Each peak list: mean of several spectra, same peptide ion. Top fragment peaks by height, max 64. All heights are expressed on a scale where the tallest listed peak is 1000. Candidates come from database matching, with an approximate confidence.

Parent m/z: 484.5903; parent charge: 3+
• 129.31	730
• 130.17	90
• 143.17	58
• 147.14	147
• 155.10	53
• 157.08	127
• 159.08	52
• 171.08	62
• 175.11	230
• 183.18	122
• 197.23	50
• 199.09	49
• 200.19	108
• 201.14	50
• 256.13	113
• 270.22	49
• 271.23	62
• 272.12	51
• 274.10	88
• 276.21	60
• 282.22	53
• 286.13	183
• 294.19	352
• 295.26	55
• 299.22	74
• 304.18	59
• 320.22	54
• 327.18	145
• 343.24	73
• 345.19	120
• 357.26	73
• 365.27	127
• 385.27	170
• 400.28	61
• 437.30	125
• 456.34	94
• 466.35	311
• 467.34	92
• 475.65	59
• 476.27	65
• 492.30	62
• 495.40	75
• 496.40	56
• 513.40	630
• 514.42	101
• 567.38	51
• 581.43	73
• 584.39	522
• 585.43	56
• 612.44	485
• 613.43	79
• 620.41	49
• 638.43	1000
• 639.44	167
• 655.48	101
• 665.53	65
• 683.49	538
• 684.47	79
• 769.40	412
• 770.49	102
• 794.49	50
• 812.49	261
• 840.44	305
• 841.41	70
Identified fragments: 147.14 [y1 +K], 294.19 [y2 +F], 365.27 [y3 +A], 183.18 [y3^2], 466.35 [y4 +T], 581.43 [y5 +D], 638.43 [y6 +G], 769.40 [y7 +M], 385.27 [y7^2], 840.44 [y8 +A], 343.24 [b3 +KVD], 400.28 [b4 +G], 513.40 [b5 +L], 612.44 [b6 +V], 683.49 [b7 +A], 276.21 [y2-H2O], 620.41 [y6-H2O], 495.40 [b5-H2O], 200.19 [a2], 584.39 [a6], 467.34 [y4+i], 514.42 [b5+i], 613.43 [b6+i], 639.44 [y6+i], 684.47 [b7+i], 770.49 [y7+i], 841.41 [y8+i]
Rank 1: KVDGLVAMGDTAFK
Certainty: 99%
Lower-ranked matches: none in contention
Elemental formula: C64H106N16O20S
Calculated monoisotopic mass: 1450.7490 Da
Share of listed intensity explained: 63%
Residues the ladder does not order: K1-D3

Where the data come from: Sample species: Zea mays. Frag. method: HCD. Fragment m/z values are accurate only to about 0.5.